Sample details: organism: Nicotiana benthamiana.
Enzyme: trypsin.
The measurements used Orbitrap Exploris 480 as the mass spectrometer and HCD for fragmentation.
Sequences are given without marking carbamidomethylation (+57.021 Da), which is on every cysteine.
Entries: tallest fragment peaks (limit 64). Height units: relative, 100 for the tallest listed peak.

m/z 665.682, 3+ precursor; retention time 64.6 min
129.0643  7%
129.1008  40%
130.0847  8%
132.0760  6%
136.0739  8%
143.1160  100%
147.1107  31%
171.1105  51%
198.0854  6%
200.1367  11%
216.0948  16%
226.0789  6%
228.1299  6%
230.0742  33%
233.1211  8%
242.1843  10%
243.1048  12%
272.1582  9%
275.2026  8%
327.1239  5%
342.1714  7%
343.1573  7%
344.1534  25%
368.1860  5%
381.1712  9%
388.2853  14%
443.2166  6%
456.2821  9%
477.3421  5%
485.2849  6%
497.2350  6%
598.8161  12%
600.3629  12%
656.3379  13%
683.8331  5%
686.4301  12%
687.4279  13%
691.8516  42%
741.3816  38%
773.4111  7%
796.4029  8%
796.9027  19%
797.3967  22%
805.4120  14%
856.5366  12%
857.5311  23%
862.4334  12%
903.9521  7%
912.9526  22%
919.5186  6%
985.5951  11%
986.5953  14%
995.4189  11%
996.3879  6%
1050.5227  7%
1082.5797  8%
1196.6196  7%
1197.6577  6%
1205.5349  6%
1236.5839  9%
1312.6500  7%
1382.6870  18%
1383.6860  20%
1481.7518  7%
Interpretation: AVTNQVADNYYRPDLKK
Certainty: 99%
Not ruled out: none found
Mods: none
Chemical formula: C88H139N25O28
Calculated mass: 1994.0221 Da
Intensity explained: 74%
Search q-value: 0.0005
Precursor neutral mass: 1994.024 Da
Order not shown by the fragments: A1-V2, Y11-R12, P13-D14
What each peak is: {"y1-H2O": 129.1008, "y1-NH3": 130.0847, "imm. Y": 136.0739, "a2": 143.1160, "y1": 147.1107, "b2": 171.1105, "internal TN-H2O": 198.0854, "internal QV-CO": 200.1367, "internal TN": 216.0948, "internal QV": 228.1299, "internal DN": 230.0742, "internal LK": 242.1843, "internal NQ": 243.1048, "b3": 272.1582, "y2": 275.2026, "internal NQV": 342.1714, "internal TNQ": 344.1534, "b4-H2O": 368.1860, "y3": 388.2853, "internal VTNQ": 443.2166, "b5-NH3": 497.2350, "y9 2+": 598.8161, "y5": 600.3629, "y10 2+": 656.3379, "y11 2+": 691.8516, "y12 2+": 741.3816, "y13-H2O 2+": 796.4029, "y13-NH3 2+": 796.9027, "y13 2+": 805.4120, "y14 2+": 862.4334, "y15-H2O 2+": 903.9521, "y15 2+": 912.9526, "y7": 919.5186, "y8": 1082.5797, "y9": 1196.6196, "y11": 1382.6870, "y11 isotope": 1383.6860, "y12": 1481.7518}